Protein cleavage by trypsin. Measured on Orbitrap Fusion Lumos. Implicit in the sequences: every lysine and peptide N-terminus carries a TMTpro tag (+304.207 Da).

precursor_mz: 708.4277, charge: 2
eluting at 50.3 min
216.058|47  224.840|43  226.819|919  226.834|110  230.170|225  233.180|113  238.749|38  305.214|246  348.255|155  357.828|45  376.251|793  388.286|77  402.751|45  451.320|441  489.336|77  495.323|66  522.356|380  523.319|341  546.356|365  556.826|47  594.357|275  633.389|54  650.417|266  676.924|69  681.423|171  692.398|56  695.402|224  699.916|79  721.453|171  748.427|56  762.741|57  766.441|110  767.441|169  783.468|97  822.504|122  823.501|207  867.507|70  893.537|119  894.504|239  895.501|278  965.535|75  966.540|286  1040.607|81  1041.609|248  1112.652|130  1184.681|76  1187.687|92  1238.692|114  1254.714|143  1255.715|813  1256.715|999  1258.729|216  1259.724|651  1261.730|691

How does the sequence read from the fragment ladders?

Precursor (2+) at m/z 708.4277: neutral mass 1414.841 Da.

y series, C-terminal end first, starting from the mass of water plus a proton (19.018):
y1 451.320: +432.302 = K(+304.21)
y2 522.356: +71.036 = A
y3 650.417: +128.061 = Q
y4 721.453: +71.036 = A
y5 822.504: +101.051 = T
y6 893.537: +71.033 = A
y7 1040.607: +147.070 = F
Going from the last y ion to the whole peptide (MH+): 375.24 = A with the terminal +304.21

In the b series, reading runs from the N-terminus and begins at a proton (1.007):
b1 376.251: +375.244 = A with the terminal +304.21
b2 523.319: +147.068 = F
b3 594.357: +71.038 = A
b4 695.402: +101.045 = T
b5 766.441: +71.039 = A
b6 894.504: +128.063 = Q
b7 965.535: +71.031 = A
The whole peptide (MH+ - H2O) lies 432.30 above the last b ion, matching K(+304.21)

Record: peptide AFATAQAK, matched; mass 1414.843 Da, calculated.

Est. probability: 0.99
Peak assignments:
451.320,y1
522.356,y2
650.417,y3
721.453,y4
822.504,y5
893.537,y6
1040.607,y7
376.251,b1
523.319,b2
594.357,b3
695.402,b4
766.441,b5
894.504,b6
965.535,b7
633.389,y3-NH3
402.751,y5-H2O²⁺
748.427,b5-H2O
348.255,a1
495.323,a2
699.916,precursor-NH3²⁺
305.214,intact tag